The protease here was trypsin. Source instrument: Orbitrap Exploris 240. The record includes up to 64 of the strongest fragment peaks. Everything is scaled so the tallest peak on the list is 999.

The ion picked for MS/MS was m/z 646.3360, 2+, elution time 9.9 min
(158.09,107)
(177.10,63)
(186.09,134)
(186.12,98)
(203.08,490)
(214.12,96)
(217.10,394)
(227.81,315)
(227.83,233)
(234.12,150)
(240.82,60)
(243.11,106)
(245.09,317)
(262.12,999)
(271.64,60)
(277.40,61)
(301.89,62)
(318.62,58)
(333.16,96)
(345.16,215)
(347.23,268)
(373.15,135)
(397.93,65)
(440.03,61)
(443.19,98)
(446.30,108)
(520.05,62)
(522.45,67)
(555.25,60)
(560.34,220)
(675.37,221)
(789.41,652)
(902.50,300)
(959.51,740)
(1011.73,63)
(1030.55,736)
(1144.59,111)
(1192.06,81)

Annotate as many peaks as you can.
y3+ 347.23, y4+ 446.30, y5+ 560.34, y6+ 675.37, y7+ 789.41, y8+ 902.50, y9+ 959.51, y10+ 1030.55, y11+ 1144.59, b2+ 262.12, b3+ 333.16, b2-NH3+ 245.09, b4-NH3+ 373.15, a2+ 234.12, internal NA-CO 158.09, internal NA 186.09, internal NV-CO 186.12, internal NV 214.12, internal NAG 243.11, internal NDNV 443.19

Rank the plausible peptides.
FNAGLNDNVSIK
Posterior probability: 0.99

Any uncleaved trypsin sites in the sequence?
It has none.